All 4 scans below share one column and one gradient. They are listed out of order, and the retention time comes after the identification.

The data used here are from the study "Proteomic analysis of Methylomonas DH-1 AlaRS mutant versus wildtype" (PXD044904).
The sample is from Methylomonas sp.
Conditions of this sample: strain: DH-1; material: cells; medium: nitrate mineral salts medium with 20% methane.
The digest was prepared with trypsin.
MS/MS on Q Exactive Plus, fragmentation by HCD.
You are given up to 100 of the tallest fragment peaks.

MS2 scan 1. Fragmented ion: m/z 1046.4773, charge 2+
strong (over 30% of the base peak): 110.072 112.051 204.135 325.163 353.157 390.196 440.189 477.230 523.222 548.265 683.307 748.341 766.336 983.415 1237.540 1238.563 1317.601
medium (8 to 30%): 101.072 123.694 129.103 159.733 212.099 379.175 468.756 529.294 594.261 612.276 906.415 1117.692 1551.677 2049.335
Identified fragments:
| m/z | ion |
|---|---|
| 204.135 | y(2)+ +GK |
| 390.196 | y(4)+ +GE |
| 477.230 | y(5)+ +S |
| 548.265 | y(6)+ +A |
| 748.341 | y(8)+ +AE |
| 906.415 | y(10)+ +SA |
| 1237.540 | y(13)+ +TTE |
| 353.157 | b(4)+ |
| 440.189 | b(5)+ +S |
| 612.276 | b(7)+ +TA |
| 683.307 | b(8)+ +A |
| 129.103 | y(1)-H2O+ |
| 523.222 | b(6)-H2O+ |
| 594.261 | b(7)-H2O+ |
| 766.336 | b(9)-H2O+ |
| 325.163 | a(4)+ |
| 110.072 | immonium H |
Call: SGAHSTAATATTESAAEASGEGK
Confidence: 99%
Eluted at 15.9 min

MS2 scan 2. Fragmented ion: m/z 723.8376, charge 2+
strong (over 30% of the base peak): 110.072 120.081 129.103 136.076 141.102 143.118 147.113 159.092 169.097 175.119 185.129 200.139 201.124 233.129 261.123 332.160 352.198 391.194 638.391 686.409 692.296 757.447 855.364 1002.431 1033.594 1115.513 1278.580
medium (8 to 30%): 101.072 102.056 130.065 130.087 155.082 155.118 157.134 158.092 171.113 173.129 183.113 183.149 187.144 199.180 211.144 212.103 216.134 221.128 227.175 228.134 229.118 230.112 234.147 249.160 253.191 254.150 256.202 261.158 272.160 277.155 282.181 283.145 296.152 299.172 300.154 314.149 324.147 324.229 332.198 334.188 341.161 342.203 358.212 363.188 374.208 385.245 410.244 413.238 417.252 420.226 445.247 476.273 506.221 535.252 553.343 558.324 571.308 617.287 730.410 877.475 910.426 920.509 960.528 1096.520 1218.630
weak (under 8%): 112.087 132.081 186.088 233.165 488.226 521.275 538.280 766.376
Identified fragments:
| m/z | ion |
|---|---|
| 175.119 | y(1)+ +R |
| 391.194 | y(3)+ +TD |
| 506.221 | y(4)+ +D |
| 692.296 | y(5)+ +W |
| 855.364 | y(6)+ +Y |
| 1002.431 | y(7)+ +F |
| 1115.513 | y(8)+ +L |
| 1278.580 | y(9)+ +Y |
| 169.097 | b(2)+ +AP |
| 332.160 | b(3)+ +Y |
| 445.247 | b(4)+ +L |
| 158.092 | y(1)-NH3+ |
| 314.149 | b(3)-H2O+ |
| 141.102 | a(2)+ |
| 417.252 | a(4)+ |
| 374.208 | internal PYL |
| 521.275 | internal PYLF |
| 112.087 | immonium R-NH3 |
| 120.081 | immonium F |
| 136.076 | immonium Y |
| 159.092 | immonium W |
Call: APYLFYWDTDR
Confidence: 99%
Eluted at 40.5 min

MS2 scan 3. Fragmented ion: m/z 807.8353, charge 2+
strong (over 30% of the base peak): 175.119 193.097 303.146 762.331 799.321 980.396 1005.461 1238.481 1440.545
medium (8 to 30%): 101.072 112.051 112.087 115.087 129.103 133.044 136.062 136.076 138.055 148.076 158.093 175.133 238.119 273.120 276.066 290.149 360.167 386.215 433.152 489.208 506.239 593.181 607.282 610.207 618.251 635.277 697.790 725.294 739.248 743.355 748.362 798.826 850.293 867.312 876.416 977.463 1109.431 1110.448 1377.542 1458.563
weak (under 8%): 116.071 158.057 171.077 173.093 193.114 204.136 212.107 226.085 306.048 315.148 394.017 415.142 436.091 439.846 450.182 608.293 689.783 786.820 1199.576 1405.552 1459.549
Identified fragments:
| m/z | ion |
|---|---|
| 175.119 | y(1)+ +R |
| 290.149 | y(2)+ +D |
| 450.182 | y(3)+ +C(cam) |
| 610.207 | y(4)+ +C(cam) |
| 739.248 | y(5)+ +E |
| 867.312 | y(6)+ +Q |
| 980.396 | y(7)+ +L |
| 1109.431 | y(8)+ +E |
| 1238.481 | y(9)+ +E |
| 697.790 | y(10)++ +R |
| 506.239 | b(3)+ +(cam)-YRE |
| 635.277 | b(4)+ +E |
| 748.362 | b(5)+ +L |
| 876.416 | b(6)+ +Q |
| 1005.461 | b(7)+ +E |
| 1440.545 | b(10)+ +C(cam)C(cam)D |
| 158.093 | y(1)-NH3+ |
| 273.120 | y(2)-NH3+ |
| 433.152 | y(3)-NH3+ |
| 593.181 | y(4)-NH3+ |
| 850.293 | y(6)-NH3+ |
| 1377.542 | y(10)-NH3+ |
| 360.167 | b(2)-NH3+ |
| 489.208 | b(3)-NH3+ |
| 618.251 | b(4)-NH3+ |
| 193.097 | a(1)+ |
| 607.282 | a(4)+ |
| 977.463 | a(7)+ |
| 798.826 | prec-H2O++ |
| 799.321 | prec-NH3++ |
| 276.066 | internal C(cam)D |
| 101.072 | immonium Q |
| 112.087 | immonium R-NH3 |
| 133.044 | immonium C(cam) |
| 136.076 | immonium Y |
Call: (cam)-YREELQEC(cam)C(cam)DR
Confidence: 90%
Eluted at 16.0 min

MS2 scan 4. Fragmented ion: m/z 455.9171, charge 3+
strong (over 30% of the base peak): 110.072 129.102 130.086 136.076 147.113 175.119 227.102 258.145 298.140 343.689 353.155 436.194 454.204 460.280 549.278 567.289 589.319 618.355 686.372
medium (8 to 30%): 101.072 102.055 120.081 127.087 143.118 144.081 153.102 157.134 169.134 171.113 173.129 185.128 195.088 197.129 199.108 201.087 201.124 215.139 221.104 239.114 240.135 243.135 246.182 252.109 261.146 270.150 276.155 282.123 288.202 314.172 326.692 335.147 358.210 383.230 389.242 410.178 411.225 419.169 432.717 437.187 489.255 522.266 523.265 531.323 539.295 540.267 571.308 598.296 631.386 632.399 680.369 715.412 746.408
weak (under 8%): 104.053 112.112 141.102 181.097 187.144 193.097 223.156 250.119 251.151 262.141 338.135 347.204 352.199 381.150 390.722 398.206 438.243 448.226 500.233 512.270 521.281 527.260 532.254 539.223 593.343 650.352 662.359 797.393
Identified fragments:
| m/z | ion |
|---|---|
| 147.113 | y(1)+ +K |
| 276.155 | y(2)+ +E |
| 389.242 | y(3)+ +L |
| 460.280 | y(4)+ +A |
| 589.319 | y(5)+ +E |
| 686.372 | y(6)+ +P |
| 343.689 | y(6)++ |
| 353.155 | b(3)+ +TNH |
| 454.204 | b(4)+ +T |
| 567.289 | b(5)+ +L |
| 680.369 | b(6)+ +L |
| 489.255 | b(9)++ +PEA |
| 129.102 | y(1)-H2O+ |
| 130.086 | y(1)-NH3+ |
| 258.145 | y(2)-H2O+ |
| 571.308 | y(5)-H2O+ |
| 335.147 | b(3)-H2O+ |
| 436.194 | b(4)-H2O+ |
| 549.278 | b(5)-H2O+ |
| 662.359 | b(6)-H2O+ |
| 539.295 | a(5)+ |
| 298.140 | internal PEA |
| 314.172 | internal EAL |
| 352.199 | internal HTL |
| 411.225 | internal LPEA |
| 540.267 | internal PEALE |
| 102.055 | immonium E |
| 110.072 | immonium H |
Call: TNHTLLPEALEK
Confidence: 99%
Eluted at 21.7 min